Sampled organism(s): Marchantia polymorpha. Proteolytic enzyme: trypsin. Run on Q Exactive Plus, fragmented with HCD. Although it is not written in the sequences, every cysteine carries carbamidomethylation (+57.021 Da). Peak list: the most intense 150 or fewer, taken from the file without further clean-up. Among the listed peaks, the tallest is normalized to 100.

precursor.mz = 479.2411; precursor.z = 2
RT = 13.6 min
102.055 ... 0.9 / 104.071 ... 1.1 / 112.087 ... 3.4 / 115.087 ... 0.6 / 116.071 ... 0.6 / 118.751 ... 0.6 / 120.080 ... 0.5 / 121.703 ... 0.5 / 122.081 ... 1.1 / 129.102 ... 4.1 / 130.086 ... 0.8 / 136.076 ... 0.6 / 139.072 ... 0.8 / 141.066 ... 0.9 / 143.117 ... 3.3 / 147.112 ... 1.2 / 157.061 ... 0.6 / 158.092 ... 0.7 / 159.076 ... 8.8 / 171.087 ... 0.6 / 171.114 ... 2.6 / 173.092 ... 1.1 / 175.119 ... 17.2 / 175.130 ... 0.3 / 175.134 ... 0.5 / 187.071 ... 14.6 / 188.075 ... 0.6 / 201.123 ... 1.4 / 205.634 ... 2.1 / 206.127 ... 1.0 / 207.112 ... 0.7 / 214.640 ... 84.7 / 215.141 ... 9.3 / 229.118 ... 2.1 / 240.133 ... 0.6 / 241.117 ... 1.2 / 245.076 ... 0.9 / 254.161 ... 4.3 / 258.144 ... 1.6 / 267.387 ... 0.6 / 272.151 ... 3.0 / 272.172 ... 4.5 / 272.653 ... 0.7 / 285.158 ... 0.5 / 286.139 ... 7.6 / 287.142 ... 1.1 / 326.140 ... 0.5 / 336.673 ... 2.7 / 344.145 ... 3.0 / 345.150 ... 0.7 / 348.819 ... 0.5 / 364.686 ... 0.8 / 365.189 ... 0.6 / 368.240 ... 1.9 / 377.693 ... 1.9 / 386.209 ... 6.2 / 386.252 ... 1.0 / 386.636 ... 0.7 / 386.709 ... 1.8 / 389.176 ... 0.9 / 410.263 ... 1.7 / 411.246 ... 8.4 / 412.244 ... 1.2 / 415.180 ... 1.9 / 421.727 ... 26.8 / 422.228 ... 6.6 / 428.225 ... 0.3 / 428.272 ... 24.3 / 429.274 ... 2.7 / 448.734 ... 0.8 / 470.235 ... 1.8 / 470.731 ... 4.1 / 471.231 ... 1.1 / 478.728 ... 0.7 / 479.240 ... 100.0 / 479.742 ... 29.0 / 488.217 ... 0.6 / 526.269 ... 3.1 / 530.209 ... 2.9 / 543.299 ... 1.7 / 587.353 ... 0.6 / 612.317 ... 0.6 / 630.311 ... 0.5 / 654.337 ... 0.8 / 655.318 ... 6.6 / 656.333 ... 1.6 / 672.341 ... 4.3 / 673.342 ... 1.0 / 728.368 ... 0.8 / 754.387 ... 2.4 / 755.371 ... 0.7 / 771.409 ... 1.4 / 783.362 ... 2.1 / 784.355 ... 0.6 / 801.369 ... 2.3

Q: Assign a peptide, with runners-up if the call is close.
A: {"DAVEDPRR": "firm, 99%"}

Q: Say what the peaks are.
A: 102.055: Imm-E, 112.087: Imm-R-NH3, 143.117: internal AV-CO, 158.092: y1-NH3, 159.076: a2, 171.114: internal AV, 175.119: y1, 187.071: b2, 188.075: b2 M+1, 201.123: internal VE-CO, 229.118: internal VE, 245.076: internal ED, 254.161: internal PR, 258.144: a3, 272.151: y4²⁺, 272.653: y4²⁺ M+1, 286.139: b3, 287.142: b3 M+1, 336.673: y5²⁺, 344.145: internal VED, 345.150: internal VED M+1, 377.693: y6-NH3²⁺, 386.209: y6²⁺, 386.709: y6²⁺ M+1, 410.263: y3-H2O, 411.246: y3-NH3, 415.180: b4, 421.727: y7²⁺, 422.228: y7²⁺ M+1, 428.272: y3, 429.274: y3 M+1, 470.235: prec-H2O²⁺, 470.731: prec-NH3²⁺, 471.231: prec-NH3²⁺ M+1, 479.240: prec²⁺, 479.742: prec²⁺ M+1, 526.269: y4-NH3, 530.209: b5, 543.299: y4, 654.337: y5-H2O, 655.318: y5-NH3, 672.341: y5, 673.342: y5 M+1, 754.387: y6-NH3, 755.371: a7, 771.409: y6, 783.362: b7

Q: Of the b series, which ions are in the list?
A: b2, b3, b4, b5 and b7.

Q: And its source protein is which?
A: dihydrolipoyllysine-residue succinyltransferase (AXG93_3426s1290, A0A176VF59), residues 456 to 463 (other genes whose proteins hold it: 1).

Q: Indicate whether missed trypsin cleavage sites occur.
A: Missed sites: 1, after R7.